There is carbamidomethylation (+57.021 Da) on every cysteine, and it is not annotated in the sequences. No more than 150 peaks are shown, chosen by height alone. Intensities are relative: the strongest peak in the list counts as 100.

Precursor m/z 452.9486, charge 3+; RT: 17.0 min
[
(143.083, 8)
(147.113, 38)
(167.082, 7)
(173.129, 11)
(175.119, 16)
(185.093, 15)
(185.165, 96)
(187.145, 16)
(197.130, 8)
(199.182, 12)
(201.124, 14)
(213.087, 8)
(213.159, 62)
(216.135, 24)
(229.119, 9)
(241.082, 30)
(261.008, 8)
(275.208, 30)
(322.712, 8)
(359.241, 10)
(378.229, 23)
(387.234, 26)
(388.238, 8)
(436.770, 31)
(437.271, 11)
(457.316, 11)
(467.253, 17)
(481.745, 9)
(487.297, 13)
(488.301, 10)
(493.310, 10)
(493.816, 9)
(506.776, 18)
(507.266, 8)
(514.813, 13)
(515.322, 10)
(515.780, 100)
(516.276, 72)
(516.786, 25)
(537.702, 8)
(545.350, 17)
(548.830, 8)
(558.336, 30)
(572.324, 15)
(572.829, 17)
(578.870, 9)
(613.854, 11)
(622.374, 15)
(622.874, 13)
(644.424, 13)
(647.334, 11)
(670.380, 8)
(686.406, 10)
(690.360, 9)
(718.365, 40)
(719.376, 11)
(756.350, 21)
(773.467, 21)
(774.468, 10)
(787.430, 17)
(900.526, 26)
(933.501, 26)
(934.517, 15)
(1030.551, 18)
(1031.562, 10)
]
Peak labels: 175.119 = y1, 359.241 = y3, 487.297 = y4, 558.336 = y5, 686.406 = y6, 787.430 = y7, 900.526 = y8, 514.813 = y9 2+, 578.870 = y10 2+, 622.374 = y11 2+, 201.124 = b2, 457.316 = b4, 613.854 = y11-NH3 2+, 173.129 = a2, 622.874 = y11 2+ iso1
ID: ISKKLTQAQLAR
How sure: 99%
Runners-up: none
PTMs: none
Formula: C59H109N19O17
Precursor mass error: -0.7 ppm
Matched intensity: 17%
Neutral mass: 1355.824 Da

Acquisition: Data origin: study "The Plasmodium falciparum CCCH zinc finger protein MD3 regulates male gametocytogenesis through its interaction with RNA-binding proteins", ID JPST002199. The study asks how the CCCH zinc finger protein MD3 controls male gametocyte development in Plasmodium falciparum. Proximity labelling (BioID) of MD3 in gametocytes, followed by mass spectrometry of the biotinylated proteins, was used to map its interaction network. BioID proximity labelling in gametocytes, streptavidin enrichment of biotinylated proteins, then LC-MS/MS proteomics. Sample conditions: organism: Plasmodium falciparum. The protease used was trypsin. Fragmentation used: HCD.